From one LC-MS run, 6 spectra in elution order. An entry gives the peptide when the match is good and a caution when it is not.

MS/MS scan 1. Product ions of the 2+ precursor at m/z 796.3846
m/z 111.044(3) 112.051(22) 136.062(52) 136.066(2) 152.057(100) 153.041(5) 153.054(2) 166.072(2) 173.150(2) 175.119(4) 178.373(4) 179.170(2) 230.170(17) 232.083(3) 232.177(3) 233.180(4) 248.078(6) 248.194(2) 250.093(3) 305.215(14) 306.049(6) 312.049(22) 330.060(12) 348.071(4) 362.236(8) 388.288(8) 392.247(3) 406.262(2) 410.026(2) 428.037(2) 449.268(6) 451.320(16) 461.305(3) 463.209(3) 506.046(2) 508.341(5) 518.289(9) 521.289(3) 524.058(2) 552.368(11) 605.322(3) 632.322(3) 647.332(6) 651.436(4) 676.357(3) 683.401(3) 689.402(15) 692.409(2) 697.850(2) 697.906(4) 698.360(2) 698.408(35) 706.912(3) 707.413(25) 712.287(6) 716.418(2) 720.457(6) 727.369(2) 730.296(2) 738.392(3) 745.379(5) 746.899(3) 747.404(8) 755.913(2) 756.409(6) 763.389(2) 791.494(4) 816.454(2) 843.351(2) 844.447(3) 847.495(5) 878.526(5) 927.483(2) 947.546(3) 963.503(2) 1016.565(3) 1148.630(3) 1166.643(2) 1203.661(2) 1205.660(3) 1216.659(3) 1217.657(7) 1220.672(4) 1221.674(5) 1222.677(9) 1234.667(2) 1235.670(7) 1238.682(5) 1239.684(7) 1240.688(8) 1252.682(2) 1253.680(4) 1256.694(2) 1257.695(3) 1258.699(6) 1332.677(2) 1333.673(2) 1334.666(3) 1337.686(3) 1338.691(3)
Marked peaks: 451.320: y(1) +K[+304.2071]; 552.368: y(2) +T; 651.436: y(3) +V; 362.236: b(1) +[+304.2071]-G; 449.268: b(2) +S; 720.457: y(4)-H3PO4; 791.494: y(5)-H3PO4; 878.526: y(6)-H3PO4; 518.289: b(3)-H3PO4; 605.322: b(4)-H3PO4; 676.357: b(5)-H3PO4; 843.351: b(6)-H3PO4; 747.404: precursor-H3PO4++; 305.215: cleaved tag
Assignment: [+304.2071]-GSS[+79.9663]SAS[+79.9663]VTK[+304.2071]
ID confidence: high, 85%
PTMs: a TMTpro tag on the N-terminus, phosphorylation on S3, phosphorylation on S6 and a TMTpro tag on K9
Molecular formula: C48[13C]14H110N12[15N]4O27P2
Explained intensity: 15%

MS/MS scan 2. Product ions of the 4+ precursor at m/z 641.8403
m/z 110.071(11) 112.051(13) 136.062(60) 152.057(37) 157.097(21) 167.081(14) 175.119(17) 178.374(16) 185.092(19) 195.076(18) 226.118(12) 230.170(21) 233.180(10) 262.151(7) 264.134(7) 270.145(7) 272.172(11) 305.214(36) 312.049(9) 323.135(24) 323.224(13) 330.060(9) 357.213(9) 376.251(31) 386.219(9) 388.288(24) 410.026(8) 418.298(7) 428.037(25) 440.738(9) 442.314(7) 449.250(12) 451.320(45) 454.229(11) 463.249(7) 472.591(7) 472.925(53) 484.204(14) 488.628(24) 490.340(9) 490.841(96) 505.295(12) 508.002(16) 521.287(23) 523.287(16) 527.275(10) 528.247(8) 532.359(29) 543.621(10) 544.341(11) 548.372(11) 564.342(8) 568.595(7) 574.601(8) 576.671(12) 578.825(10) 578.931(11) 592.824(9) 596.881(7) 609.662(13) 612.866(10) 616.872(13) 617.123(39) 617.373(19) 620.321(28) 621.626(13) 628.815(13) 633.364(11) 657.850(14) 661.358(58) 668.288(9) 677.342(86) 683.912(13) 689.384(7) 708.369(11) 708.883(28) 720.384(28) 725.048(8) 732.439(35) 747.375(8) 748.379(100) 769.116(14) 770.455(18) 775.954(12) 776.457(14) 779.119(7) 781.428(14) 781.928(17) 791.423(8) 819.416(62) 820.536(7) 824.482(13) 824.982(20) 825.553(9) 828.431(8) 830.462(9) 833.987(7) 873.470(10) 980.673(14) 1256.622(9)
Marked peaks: 451.320: y(1) +K[+304.2071]; 442.314: y(2)++ +K[+304.2071]; 980.673: y(3) +P; 490.841: y(3)++; 689.384: y(6)++ +SET[+79.9663]; 781.428: y(8)++ +PS; 521.287: y(8)+++; 873.470: y(10)++ +PS; 376.251: b(1) +[+304.2071]-A; 505.295: b(2) +E; 620.321: b(3) +D; 677.342: b(4) +G; 748.379: b(5) +A; 819.416: b(6) +A; 532.359: y(4)-H3PO4++; 596.881: y(5)-H3PO4++; 683.912: y(7)-H3PO4++; 732.439: y(8)-H3PO4++; 775.954: y(9)-H3PO4++; 824.482: y(10)-H3PO4++; 720.384: a(5); 791.423: a(6); 305.214: cleaved tag; 776.457: y(9)-H3PO4++ 13C; 781.928: y(8)++ 13C; 824.982: y(10)-H3PO4++ 13C
Assignment: [+304.2071]-AEDGAAPSPSSET[+79.9663]PK[+304.2071]K[+304.2071]
ID confidence: very high, 98%
PTMs: a TMTpro tag on the N-terminus, phosphorylation on T13, a TMTpro tag on K15 and a TMTpro tag on K16
Molecular formula: C89[13C]21H182N21[15N]6O39P
Explained intensity: 41%

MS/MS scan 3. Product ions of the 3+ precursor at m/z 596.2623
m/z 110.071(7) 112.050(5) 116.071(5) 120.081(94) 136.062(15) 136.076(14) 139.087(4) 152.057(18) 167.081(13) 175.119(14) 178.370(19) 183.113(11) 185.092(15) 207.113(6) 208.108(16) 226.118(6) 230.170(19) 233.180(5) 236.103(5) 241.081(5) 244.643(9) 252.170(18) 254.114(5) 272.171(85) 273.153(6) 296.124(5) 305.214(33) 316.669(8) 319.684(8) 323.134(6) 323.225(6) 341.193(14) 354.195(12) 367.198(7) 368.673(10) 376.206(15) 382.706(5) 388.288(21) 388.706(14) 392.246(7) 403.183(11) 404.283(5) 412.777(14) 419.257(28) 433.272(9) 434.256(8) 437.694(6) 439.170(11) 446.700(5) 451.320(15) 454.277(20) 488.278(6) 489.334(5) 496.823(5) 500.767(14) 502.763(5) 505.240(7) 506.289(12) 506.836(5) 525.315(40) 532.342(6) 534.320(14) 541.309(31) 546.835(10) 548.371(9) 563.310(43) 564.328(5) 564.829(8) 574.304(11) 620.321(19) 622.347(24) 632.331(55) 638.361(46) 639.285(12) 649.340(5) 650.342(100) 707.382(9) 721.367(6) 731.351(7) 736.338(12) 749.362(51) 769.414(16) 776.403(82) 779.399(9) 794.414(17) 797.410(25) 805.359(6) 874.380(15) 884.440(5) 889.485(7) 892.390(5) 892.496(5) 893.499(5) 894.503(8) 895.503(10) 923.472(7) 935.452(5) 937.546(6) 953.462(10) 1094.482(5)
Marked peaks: 175.119: y(1) +R; 272.171: y(2) +P; 439.170: y(3) +S[+79.9663]; 639.285: y(5) +SI; 736.338: y(6) +P; 368.673: y(6)++; 419.257: b(1) +[+304.2071]-N; 506.289: b(2) +S; 563.310: b(3) +G; 650.342: b(4) +S; 797.410: b(5) +F; 884.440: b(6) +S; 341.193: y(3)-H3PO4; 454.277: y(4)-H3PO4; 541.309: y(5)-H3PO4; 638.361: y(6)-H3PO4; 319.684: y(6)-H3PO4++; 805.359: y(7)-H3PO4; 403.183: y(7)-H3PO4++; 892.390: y(8)-H3PO4; 446.700: y(8)-H3PO4++; 488.278: b(2)-H2O; 632.331: b(4)-H2O; 779.399: b(5)-H2O; 953.462: b(7)-H3PO4; 622.347: a(4); 769.414: a(5); 167.081: internal PS-H2O; 185.092: internal PS; 120.081: imm(F); 305.214: cleaved tag
Assignment: [+304.2071]-NSGSFSS[+79.9663]PSIS[+79.9663]PR
ID confidence: very high, 99%
PTMs: a TMTpro tag on the N-terminus, phosphorylation on S7 and phosphorylation on S11
Molecular formula: C63[13C]7H114N18[15N]2O30P2
Explained intensity: 50%

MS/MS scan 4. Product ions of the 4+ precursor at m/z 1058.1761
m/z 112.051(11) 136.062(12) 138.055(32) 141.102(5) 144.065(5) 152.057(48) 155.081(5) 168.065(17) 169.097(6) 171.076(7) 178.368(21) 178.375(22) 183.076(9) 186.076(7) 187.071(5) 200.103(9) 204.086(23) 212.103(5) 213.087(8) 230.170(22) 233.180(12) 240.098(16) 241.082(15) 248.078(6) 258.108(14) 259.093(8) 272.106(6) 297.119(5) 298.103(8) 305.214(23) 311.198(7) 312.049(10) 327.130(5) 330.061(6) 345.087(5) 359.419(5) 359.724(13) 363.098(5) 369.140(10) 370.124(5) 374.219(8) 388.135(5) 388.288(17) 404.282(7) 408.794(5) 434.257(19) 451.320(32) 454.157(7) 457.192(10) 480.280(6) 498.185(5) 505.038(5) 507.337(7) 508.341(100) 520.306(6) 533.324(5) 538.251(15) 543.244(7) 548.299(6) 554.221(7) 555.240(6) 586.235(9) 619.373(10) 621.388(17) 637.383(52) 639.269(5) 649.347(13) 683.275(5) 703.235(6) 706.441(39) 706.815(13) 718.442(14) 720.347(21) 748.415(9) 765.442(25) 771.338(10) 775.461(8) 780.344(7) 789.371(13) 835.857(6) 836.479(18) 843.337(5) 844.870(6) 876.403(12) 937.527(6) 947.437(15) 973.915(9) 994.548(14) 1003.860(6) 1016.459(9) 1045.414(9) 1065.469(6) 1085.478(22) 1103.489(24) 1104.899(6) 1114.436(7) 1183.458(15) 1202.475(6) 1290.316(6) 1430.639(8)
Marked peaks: 451.320: y(1) +K[+304.2071]; 508.341: y(2) +G; 637.383: y(3) +E; 765.442: y(4) +Q; 836.479: y(5) +A; 937.527: y(6) +T; 994.548: y(7) +G; 434.257: b(1) +[+304.2071]-E; 548.299: b(3) +GG; 720.347: b(5) +GD; 1045.414: b(8) +S[+79.9663]SA; 619.373: y(3)-H2O; 748.415: y(4)-NH3; 374.219: y(4)-H2O++; 789.371: b(6)-H3PO4; 876.403: b(7)-H3PO4; 947.437: b(8)-H3PO4; 1114.436: b(9)-H2O; 520.306: a(3); 345.087: internal C[+57.0215]SD-H2O; 363.098: internal C[+57.0215]SD; 370.124: internal EEE-H2O; 388.135: internal EEE; 457.192: internal PTEE; 586.235: internal PTEEE; 305.214: cleaved tag
Assignment: [+304.2071]-EGGGDS[+79.9663]SASS[+79.9663]PTEEEQEQGEMSAC[+57.0215]SDEGTAQEGK[+304.2071]
ID confidence: very low, 35%
Other possibilities: [+304.2071]-EGGGDSS[+79.9663]ASS[+79.9663]PTEEEQEQGEMSAC[+57.0215]SDEGTAQEGK[+304.2071] (very low, 15%); [+304.2071]-EGGGDS[+79.9663]SAS[+79.9663]SPTEEEQEQGEMSAC[+57.0215]SDEGTAQEGK[+304.2071] (very low, 15%); [+304.2071]-EGGGDSS[+79.9663]AS[+79.9663]SPTEEEQEQGEMSAC[+57.0215]SDEGTAQEGK[+304.2071] (very low, 5%)
The doubt is over which residue is modified.

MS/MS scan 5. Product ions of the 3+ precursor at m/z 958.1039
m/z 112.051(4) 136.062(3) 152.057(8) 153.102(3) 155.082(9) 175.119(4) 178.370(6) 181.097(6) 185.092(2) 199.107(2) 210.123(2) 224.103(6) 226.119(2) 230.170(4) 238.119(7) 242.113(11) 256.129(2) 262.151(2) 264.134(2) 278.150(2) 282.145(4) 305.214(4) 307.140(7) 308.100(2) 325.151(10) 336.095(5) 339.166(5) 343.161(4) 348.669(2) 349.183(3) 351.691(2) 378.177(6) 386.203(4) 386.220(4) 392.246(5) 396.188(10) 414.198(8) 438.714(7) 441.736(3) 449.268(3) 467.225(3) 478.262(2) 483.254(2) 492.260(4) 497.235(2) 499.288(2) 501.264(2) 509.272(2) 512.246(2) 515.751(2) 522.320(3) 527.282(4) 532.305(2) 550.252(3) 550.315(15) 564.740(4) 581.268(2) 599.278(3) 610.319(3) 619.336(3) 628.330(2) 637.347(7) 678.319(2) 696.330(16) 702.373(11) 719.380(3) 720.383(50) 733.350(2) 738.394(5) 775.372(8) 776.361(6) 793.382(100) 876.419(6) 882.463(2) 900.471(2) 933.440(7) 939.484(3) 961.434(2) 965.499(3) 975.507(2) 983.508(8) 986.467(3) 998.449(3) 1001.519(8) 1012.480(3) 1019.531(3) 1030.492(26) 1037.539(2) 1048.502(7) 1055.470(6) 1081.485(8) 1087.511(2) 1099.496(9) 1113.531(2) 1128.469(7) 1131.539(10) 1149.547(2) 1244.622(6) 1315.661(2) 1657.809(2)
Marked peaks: 175.119: y(1) +R; 262.151: y(2) +S; 349.183: y(3) +S; 512.246: y(4) +Y; 599.278: y(5) +S; 696.330: y(6) +P; 348.669: y(6)++; 793.382: y(7) +P; 1128.469: y(10) +PGT[+79.9663]; 564.740: y(10)++; 392.246: b(1) +[+304.2071]-S; 449.268: b(2) +G; 550.315: b(3) +T; 637.347: b(4) +S; 738.394: b(5) +T; 581.268: y(5)-H2O; 678.319: y(6)-H2O; 775.372: y(7)-H2O; 776.361: y(7)-NH3; 876.419: y(8)-H3PO4; 438.714: y(8)-H3PO4++; 933.440: y(9)-H3PO4; 467.225: y(9)-H3PO4++; 1030.492: y(10)-H3PO4; 515.751: y(10)-H3PO4++; 1131.539: y(11)-H3PO4; 1244.622: y(12)-H3PO4; 1315.661: y(13)-H3PO4; 1657.809: y(17)-H3PO4; 532.305: b(3)-H2O; 619.336: b(4)-H2O; 720.383: b(5)-H2O; 998.449: b(7)-H2O; 1019.531: b(8)-H3PO4; 1099.496: b(8)-H2O; 522.320: a(3); 155.082: internal PG; 181.097: internal TP-H2O; 185.092: internal PS; 199.107: internal TP; 224.103: internal PGS-H2O; 238.119: internal TPG-H2O; 242.113: internal PGS; 256.129: internal TPG; 264.134: internal PPS-H2O; 282.145: internal PPS; 336.095: internal PGT[+79.9663]; 343.161: internal TPGS; 414.198: internal PGSTA; 527.282: internal PGSTAI; 305.214: cleaved tag
Assignment: [+304.2071]-SGTSTPT[+79.9663]TPGSTAITPGT[+79.9663]PPSYSSR
ID confidence: very low, 30%
Other possibilities: [+304.2071]-SGTST[+79.9663]PTTPGSTAITPGT[+79.9663]PPSYSSR (very low, 30%); [+304.2071]-SGTSTPTT[+79.9663]PGSTAITPGT[+79.9663]PPSYSSR (very low, 25%); [+304.2071]-SGTSTPTTPGS[+79.9663]TAITPGT[+79.9663]PPSYSSR (very low, 10%)
The doubt is over which residue is modified.

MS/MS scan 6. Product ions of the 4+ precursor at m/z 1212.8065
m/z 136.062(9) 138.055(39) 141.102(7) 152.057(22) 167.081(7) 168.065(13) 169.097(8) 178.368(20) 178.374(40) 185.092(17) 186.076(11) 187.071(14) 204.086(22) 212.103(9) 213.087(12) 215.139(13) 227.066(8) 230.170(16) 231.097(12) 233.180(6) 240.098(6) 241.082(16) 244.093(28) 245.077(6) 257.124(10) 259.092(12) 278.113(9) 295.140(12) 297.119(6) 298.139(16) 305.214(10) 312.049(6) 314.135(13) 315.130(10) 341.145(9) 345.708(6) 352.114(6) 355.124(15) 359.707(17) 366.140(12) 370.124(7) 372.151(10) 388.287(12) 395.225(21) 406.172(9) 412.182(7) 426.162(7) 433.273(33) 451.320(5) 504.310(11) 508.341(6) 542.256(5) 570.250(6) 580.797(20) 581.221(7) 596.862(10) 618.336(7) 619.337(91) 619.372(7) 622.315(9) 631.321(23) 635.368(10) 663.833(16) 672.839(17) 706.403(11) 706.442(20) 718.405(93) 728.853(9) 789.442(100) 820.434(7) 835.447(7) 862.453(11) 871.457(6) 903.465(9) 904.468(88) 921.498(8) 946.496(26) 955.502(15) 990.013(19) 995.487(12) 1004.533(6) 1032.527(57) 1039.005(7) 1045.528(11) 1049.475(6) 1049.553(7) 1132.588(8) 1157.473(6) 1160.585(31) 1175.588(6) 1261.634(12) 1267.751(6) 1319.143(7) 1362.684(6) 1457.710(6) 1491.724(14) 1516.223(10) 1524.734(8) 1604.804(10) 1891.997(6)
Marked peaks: 433.273: b(1) +[+304.2071]-Q; 504.310: b(2) +A; 619.337: b(3) +D; 718.405: b(4) +V; 789.442: b(5) +A; 904.468: b(6) +D; 1032.527: b(7) +Q; 1160.585: b(8) +Q; 1261.634: b(9) +T; 1362.684: b(10) +T; 1491.724: b(11) +E; 1604.804: b(12) +L; 635.368: y(3)-H3PO4; 706.403: y(4)-H3PO4; 835.447: y(5)-H3PO4; 1267.751: y(6)-H3PO4; 871.457: y(10)-H3PO4++; 955.502: y(12)-H3PO4++; 995.487: y(12)-H2O++; 1039.005: y(13)-H3PO4++; 1004.533: a(7); 1132.588: a(8); 298.139: internal PAE; 315.130: internal ADQ; 372.151: internal DQQ; 412.182: internal PAEN; 820.434: internal EEEK[+304.2071]; 305.214: cleaved tag
Assignment: [+304.2071]-QADVADQQTTELPAENGETENQS[+79.9663]PASEEEK[+304.2071]EAK[+304.2071]S[+79.9663]D
ID confidence: high, 90%
Other possibilities: [+304.2071]-QADVADQQTTELPAENGETENQSPAS[+79.9663]EEEK[+304.2071]EAK[+304.2071]S[+79.9663]D (very low, 10%)
The doubt is over which residue is modified.
PTMs: a TMTpro tag on the N-terminus, phosphorylation on S23, a TMTpro tag on K30, a TMTpro tag on K33 and phosphorylation on S34
Molecular formula: C175[13C]21H316N46[15N]6O85P2
Explained intensity: 45%

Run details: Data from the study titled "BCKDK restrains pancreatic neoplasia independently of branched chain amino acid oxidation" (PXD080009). The sample was obtained from Mus musculus. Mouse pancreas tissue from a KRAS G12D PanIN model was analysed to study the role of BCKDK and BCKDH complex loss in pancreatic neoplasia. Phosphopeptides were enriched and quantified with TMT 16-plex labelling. Pancreas ground under liquid nitrogen, lysed with SDC, S-trap tryptic digestion, TMTpro 16-plex labelling, Fe-NTA phosphopeptide enrichment, nanoLC Orbitrap Fusion Lumos with FAIMS, DDA hrMS2. Enzyme: trypsin. Spectra from Orbitrap Fusion Lumos, fragmentation method HCD.